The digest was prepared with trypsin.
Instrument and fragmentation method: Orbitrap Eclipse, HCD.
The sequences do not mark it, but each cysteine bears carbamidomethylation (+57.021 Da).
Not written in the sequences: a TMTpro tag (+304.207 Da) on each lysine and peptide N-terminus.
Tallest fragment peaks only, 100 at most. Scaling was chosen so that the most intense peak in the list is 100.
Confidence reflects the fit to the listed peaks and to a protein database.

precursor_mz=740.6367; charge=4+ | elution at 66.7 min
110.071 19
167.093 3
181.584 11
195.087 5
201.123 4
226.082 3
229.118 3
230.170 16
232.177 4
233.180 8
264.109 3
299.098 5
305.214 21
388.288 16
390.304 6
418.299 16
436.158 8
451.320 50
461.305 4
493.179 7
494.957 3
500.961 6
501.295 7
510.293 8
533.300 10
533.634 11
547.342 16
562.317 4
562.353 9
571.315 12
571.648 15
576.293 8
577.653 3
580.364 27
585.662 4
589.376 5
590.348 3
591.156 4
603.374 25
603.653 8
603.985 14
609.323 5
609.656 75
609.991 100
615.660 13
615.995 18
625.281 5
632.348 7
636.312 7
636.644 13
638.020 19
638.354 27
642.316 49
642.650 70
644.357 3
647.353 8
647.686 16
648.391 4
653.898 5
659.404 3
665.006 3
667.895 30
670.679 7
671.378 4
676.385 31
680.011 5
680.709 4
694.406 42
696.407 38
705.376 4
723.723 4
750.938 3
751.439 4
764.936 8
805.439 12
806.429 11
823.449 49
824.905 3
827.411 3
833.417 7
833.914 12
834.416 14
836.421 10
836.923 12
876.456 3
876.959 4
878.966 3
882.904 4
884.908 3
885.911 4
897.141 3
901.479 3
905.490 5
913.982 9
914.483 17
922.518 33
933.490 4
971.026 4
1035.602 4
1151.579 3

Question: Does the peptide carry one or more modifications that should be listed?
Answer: Yes. Modification(s): phosphorylation on S9.

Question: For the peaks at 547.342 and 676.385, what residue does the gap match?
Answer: The distance between the peaks is 129.043, which fits the residue mass of glutamate (E), 129.043.

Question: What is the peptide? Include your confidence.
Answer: IEEPKEGHS(+79.97)NDIVENEK [99%]

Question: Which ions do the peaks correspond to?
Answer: imm(H) 110.071, tag ion 305.214, a1 390.304, b1 418.299, y1 451.320, b8^3 510.293, b2 547.342, y2-H2O 562.353, y2 580.364, b5^2 603.374, y16^4 636.312, b11^3 642.316, b11^3+i 642.650, a3 648.391, int. EPK 659.404, b6^2 667.895, b3 676.385, b12^3 680.011, y3 694.406, b7^2 696.407, b8^2 764.936, y4-H2O 805.439, y4-NH3 806.429, y4 823.449, y5-NH3 905.490, b11-H3PO4^2 913.982, b11-H3PO4^2+i 914.483, y5 922.518, y6 1035.602